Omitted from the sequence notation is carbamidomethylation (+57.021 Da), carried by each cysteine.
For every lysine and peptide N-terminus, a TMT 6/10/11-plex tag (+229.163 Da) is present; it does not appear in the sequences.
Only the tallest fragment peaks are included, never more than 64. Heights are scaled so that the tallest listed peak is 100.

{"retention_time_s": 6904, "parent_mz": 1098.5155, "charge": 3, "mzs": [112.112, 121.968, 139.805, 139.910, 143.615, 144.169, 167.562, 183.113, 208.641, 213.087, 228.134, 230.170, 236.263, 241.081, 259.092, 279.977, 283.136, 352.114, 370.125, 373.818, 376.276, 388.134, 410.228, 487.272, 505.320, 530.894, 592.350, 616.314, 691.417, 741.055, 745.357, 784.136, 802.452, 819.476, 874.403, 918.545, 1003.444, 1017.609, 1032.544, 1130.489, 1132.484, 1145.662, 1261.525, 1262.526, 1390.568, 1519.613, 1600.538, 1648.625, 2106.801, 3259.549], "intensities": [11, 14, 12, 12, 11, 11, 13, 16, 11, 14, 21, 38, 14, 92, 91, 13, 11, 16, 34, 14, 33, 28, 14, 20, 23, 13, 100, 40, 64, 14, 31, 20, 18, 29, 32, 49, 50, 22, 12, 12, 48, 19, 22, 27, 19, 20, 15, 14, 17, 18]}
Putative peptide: GAEEEEEEEEEEEEELQVVQVSEK
Probability: 99%
Modified residues: only the fixed ones
Formula: C131[13C]8H219N29[15N]2O60
Monoisotopic mass: 3292.5248 Da
Precursor mass error: -0.0 ppm
Intensity explained: 74%
Backbone bonds with an ion: 17 of 23
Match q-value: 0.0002
Observed mass: 3292.525 Da
Annotated peaks: y1 at 376.276, y2 at 505.320, y3 at 592.350, y4 at 691.417, y5 at 819.476, y6 at 918.545, y7 at 1017.609, y8 at 1145.662, b3 at 487.272, b4 at 616.314, b5 at 745.357, b6 at 874.403, b7 at 1003.444, b8 at 1132.484, b9 at 1261.525, b10 at 1390.568, b11 at 1519.613, y5-NH3 at 802.452, QV internal at 228.134, EE-H2O internal at 241.081, EE internal at 259.092, EEE-H2O internal at 370.125, EEE internal at 388.134, whole tag at 230.170, b9 13C at 1262.526

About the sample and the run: Organism of origin: Homo sapiens. Experimental condition: strain: MIA PaCa-2; material: cells. For digestion, trypsin was used. Data acquired on Q Exactive.